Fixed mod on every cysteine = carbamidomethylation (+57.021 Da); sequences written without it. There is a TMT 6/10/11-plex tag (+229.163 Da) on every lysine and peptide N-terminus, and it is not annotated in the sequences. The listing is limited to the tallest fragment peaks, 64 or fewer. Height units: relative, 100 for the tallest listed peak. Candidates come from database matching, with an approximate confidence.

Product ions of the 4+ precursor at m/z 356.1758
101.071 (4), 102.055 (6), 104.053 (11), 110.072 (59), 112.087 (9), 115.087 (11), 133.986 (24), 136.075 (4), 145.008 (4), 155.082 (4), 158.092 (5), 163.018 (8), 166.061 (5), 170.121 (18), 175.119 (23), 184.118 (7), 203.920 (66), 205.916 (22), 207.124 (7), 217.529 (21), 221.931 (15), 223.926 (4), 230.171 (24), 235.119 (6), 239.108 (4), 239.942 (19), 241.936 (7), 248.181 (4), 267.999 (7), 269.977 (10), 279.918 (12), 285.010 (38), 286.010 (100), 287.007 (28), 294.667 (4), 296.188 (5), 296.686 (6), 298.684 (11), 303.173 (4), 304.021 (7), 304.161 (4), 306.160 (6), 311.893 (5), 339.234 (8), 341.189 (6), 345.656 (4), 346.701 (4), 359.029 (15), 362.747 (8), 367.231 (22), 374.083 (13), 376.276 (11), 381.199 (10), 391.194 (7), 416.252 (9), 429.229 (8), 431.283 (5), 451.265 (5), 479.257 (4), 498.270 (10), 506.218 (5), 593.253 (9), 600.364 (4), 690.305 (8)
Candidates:
  EQLEEMEER, 90%
Modifications: only the fixed ones; Calculated monoisotopic mass: 1420.6707 Da; Precursor mass error: +2.4 ppm; Share of listed intensity explained: 11%; Backbone bonds with an ion: 3 of 8; Source protein: Syncoilin, intermediate filament protein (Sync, A0A8I6ADE8); Position in protein: 401-409; Taxon: Rattus norvegicus
Fragment assignments: 175.119 -> y1, 304.161 -> y2, 600.364 -> b3, 158.092 -> y1-NH3, 101.071 -> Imm-Q, 102.055 -> Imm-E, 104.053 -> Imm-M, 112.087 -> Imm-R-NH3, 230.171 -> whole tag

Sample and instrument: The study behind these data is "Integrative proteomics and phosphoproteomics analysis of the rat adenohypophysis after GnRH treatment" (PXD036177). The biological material was derived from Rattus norvegicus. Sample conditions: material: adenohypophysis; multiplexed conditions: negative control and GnRH (gonadorelin) treated. Protease used: trypsin. Which instrument and fragmentation? Q Exactive HF and HCD.